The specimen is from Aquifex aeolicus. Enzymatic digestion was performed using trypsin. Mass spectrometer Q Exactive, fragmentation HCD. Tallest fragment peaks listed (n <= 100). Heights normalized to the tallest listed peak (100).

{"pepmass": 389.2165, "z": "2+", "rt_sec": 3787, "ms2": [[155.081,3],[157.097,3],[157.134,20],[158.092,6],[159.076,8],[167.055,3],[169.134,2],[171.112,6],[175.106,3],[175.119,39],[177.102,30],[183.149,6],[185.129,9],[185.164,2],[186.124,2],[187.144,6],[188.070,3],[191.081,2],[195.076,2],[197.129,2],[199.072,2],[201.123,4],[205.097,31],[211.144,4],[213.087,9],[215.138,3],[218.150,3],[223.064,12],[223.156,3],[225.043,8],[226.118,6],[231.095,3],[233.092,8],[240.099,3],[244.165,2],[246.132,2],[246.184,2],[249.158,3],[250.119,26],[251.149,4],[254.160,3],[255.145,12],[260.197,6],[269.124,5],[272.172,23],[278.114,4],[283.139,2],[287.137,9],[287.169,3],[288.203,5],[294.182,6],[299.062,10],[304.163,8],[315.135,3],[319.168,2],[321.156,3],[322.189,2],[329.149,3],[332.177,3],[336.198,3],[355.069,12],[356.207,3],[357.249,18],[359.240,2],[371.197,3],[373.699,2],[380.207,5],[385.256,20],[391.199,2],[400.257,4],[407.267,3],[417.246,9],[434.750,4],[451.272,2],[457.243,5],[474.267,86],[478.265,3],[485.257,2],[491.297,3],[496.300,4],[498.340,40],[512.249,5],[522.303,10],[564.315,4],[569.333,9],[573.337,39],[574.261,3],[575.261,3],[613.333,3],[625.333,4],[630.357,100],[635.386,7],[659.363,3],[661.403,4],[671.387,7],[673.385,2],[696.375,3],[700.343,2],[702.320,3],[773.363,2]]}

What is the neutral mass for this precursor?
With 1.00728 as the proton mass, (m/z − 1.00728) × 2 = 776.418 Da.

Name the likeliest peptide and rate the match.
FGVGIER (confident, 99%)

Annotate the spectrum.
175.119 (y1), 417.246 (y3), 573.337 (y5), 287.169 (y5^2+), 630.357 (y6), 205.097 (b2), 304.163 (b3), 474.267 (b5), 158.092 (y1-17), 287.137 (y2-17), 457.243 (y4-17), 613.333 (y6-17), 177.102 (a2), 380.207 (precursor-18^2+), 157.097 (int GV), 171.112 (int GI)

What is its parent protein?
Large ribosomal subunit protein bL19 (rplS, O67767), residues 68 to 74.

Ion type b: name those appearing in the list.
b2, b3 and b5.

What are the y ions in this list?
y1, y3, y5 and y6.